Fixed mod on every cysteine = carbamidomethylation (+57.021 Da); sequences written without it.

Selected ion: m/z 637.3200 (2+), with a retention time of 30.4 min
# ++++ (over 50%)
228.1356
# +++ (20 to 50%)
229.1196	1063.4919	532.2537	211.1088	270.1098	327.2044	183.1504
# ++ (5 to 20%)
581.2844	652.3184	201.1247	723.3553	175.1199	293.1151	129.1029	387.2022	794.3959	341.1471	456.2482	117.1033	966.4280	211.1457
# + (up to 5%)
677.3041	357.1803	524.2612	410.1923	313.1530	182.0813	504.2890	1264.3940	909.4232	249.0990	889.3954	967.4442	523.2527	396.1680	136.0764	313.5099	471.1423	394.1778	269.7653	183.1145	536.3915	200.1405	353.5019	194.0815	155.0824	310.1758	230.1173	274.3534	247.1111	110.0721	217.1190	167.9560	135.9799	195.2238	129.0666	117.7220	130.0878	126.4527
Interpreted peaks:
ion	m/z
immonium H	110.0721
y1	175.1199
a2	183.1504
b2	211.1457
int. PGD	270.1098
int. PGDA	341.1471
y3	387.2022
y11-H2O^2	523.2527
y4	524.2612
y11^2	532.2537
y5	581.2844
y6	652.3184
y7	723.3553
y8	794.3959
y9	909.4232
y11	1063.4919
Proposed peptide: PLPGDAAAGHPDR [0.99]
PTMs: none | Mass error: +3.4 ppm | Cleavages seen: 9 of 12 | Protein: Melatonin-related receptor (GPR50, Q13585) | Protein positions: 369-381 | Residues whose order the peaks leave open: P1-L2, P3-G4, P11-D12

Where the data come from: The specimen is from Homo sapiens. Fragmentation by HCD.